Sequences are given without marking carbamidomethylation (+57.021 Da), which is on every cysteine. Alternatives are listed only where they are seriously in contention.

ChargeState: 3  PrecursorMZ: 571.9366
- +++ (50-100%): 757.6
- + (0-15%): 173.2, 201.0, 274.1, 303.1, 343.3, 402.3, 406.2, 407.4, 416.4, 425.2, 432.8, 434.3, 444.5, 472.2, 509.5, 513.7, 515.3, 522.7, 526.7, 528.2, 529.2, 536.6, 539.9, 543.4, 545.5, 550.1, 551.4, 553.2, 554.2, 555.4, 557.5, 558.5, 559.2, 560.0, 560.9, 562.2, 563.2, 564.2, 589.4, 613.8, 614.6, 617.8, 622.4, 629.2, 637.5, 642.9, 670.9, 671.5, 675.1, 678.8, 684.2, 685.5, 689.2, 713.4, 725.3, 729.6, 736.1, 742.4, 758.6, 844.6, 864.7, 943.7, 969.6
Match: VTGLCT(+79.97)CRPGATGRK
Match confidence: 0.70
Other possibilities: VT(+79.97)GLCTCRPGATGRK (prob. 0.15); VTGLCTCRPGAT(+79.97)GRK (prob. 0.10)
Protein: Laminin subunit alpha-2 (Lama2, Q60675)
Matched peaks, assuming the first: 173.2 [a2], 201.0 [b2], 303.1 [y2], 554.2 [b9-H2O^2], 563.2 [b9^2], 757.6 [y13^2]

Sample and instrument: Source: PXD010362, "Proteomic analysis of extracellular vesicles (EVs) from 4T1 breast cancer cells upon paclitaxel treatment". Species: Mus musculus. Experimental condition: strain: 4T1; material: extracellular vesicles; treatment: vehicle (cremophor); time: 72 h; medium: EV-depleted medium with 5% FBS. Instrument for these spectra: LTQ Orbitrap Elite. Fragment tolerance: 0.5 m/z.